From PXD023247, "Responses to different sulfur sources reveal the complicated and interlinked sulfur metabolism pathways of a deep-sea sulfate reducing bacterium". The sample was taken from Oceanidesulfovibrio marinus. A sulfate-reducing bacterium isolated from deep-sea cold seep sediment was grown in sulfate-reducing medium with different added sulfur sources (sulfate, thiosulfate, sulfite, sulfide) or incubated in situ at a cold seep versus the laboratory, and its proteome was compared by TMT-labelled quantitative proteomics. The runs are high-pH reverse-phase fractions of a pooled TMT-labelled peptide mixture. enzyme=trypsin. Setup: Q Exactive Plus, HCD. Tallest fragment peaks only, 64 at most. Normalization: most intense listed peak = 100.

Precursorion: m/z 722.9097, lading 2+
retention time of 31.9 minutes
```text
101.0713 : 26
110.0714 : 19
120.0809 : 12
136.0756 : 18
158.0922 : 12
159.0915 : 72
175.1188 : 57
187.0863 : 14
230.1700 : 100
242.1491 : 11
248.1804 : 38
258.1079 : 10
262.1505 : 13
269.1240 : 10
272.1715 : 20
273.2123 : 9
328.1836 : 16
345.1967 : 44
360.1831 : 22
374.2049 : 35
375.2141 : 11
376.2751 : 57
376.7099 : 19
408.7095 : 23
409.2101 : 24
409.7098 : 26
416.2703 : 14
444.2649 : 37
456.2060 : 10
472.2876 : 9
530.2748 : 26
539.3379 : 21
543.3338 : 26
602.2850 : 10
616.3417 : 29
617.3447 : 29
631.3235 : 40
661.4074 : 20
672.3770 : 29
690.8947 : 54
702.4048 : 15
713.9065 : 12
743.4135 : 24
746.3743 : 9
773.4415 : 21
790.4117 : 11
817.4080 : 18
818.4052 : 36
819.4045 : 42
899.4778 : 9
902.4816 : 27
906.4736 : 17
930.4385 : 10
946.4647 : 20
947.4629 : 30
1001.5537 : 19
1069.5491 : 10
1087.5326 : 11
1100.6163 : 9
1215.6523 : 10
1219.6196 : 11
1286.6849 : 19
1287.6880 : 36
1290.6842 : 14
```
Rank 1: (tmt)-N(deam)VVEAYYK(tmt)
Probability correct: 99%
Other candidates: none
PTMs: a TMT 6/10/11-plex tag on the N-terminus, deamidation on N1 and a TMT 6/10/11-plex tag on K8 | Molecular formula: C62[13C]8H107N11[15N]2O19 | Mass error: +2.3 ppm | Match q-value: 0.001 | Protein: Response regulator (DQK91_01115, A0A6P1ZPW9) | Protein positions: 98-105 | Taxon: Oceanidesulfovibrio marinus | Observed mass: 1443.805 Da | Residues the ladder does not order: none
Assigned peaks:
- 230.1700: intact tag
- 376.2751: y(1)
- 345.1967: b(1)
- 444.2649: b(2)
- 672.3770: b(4)
- 902.4816: y(5)
- 543.3338: b(3)
- 743.4135: b(5)
- 773.4415: y(4)
- 539.3379: y(2)
- 1001.5537: y(6)
- 136.0756: Y immonium
- 906.4736: b(6)
- 702.4048: y(3)
- 416.2703: a(2)
- 713.9065: precursor-H2O(2+)
- 1069.5491: b(7)
- 1100.6163: y(7)